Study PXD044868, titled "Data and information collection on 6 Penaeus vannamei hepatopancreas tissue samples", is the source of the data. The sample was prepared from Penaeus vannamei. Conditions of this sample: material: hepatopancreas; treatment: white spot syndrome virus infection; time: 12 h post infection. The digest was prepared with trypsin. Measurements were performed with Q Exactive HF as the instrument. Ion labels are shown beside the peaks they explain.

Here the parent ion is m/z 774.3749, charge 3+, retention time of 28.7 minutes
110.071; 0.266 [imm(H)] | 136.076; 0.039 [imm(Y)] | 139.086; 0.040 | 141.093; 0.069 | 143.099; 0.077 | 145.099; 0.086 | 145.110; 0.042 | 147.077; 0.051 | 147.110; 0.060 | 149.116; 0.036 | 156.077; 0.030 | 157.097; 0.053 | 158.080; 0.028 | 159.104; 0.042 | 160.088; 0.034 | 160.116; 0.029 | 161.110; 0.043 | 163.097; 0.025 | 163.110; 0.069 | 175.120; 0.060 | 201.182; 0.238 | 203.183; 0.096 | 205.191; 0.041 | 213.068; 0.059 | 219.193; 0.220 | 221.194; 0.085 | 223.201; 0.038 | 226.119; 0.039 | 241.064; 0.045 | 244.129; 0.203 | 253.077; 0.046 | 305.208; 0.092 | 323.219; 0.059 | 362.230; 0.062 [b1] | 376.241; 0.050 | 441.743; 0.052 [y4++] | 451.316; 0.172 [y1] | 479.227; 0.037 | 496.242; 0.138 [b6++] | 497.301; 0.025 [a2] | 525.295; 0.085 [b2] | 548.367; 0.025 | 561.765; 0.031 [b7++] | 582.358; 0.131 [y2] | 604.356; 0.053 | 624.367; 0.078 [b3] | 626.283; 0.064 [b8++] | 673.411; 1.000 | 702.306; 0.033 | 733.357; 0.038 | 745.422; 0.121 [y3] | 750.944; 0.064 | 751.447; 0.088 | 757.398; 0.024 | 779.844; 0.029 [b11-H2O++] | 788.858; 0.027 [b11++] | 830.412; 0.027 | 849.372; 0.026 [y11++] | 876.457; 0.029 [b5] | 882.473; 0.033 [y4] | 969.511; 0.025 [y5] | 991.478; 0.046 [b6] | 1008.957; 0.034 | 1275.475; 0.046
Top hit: [+304.2054]-GYVHDDMETSHYMK[+304.2054]
Confidence: 0.99
Mods: an iTRAQ 8-plex tag on the N-terminus and an iTRAQ 8-plex tag on K14 | Molecular formula: C87[13C]14H153N25[15N]2O31S2 | Calculated monoisotopic mass: 2320.1078 Da | Error: -2.1 ppm | Matched intensity: 29% | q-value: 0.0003 | Order not shown by the fragments: H4-D5